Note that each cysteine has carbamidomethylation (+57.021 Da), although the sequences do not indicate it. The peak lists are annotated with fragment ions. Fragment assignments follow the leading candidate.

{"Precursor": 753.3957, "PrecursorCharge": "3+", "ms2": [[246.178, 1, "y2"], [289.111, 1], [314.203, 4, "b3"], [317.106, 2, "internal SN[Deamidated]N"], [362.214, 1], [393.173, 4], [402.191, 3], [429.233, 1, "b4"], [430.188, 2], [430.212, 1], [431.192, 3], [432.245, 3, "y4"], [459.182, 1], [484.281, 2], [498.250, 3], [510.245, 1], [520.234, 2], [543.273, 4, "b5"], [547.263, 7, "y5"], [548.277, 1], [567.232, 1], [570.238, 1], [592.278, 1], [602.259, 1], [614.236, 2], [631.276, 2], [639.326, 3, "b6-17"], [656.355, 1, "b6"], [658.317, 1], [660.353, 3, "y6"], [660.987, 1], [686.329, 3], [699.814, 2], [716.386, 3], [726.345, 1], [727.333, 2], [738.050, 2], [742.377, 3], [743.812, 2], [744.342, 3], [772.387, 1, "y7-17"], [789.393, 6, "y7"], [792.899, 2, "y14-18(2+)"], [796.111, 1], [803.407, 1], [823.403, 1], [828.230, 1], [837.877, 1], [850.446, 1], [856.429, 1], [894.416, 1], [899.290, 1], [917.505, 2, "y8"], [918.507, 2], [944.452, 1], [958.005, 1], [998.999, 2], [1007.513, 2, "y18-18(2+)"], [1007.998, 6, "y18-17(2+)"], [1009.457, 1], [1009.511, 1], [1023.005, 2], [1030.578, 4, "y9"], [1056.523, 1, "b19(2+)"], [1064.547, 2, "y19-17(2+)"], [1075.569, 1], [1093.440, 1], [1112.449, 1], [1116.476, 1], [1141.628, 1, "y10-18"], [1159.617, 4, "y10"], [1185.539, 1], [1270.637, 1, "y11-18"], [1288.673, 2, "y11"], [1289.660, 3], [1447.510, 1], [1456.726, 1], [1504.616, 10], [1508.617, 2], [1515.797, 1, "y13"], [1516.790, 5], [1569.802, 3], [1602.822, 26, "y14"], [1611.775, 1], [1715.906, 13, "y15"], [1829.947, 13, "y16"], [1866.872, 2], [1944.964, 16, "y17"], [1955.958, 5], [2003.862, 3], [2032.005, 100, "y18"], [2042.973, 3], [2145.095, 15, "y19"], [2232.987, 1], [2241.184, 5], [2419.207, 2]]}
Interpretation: IISN[Deamidated]NLSNIEELKEIDADVK
Confidence: 95%
PTMs: deamidation on N4 | Elemental formula: C97H164N24O37 | Calculated monoisotopic mass: 2257.1689 Da | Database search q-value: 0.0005 | From protein: Pyruvate dehydrogenase E1 component subunit alpha, testis-specific form, mitochondrial (Pdha2, P35487) | Protein's organism: Mus musculus | Residues whose order the peaks leave open: N8-I9, A17-D18

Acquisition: Sampled organism(s): Mus musculus. Experimental condition: material: sperm from caudal epididymis; time: 8 weeks old; multiplexed genotypes: Tmem232 knockout and wild type. enzyme=trypsin. The peptides were measured on timsTOF Pro. Where isotope peaks gave a fragment's charge, it was converted to its singly charged m/z.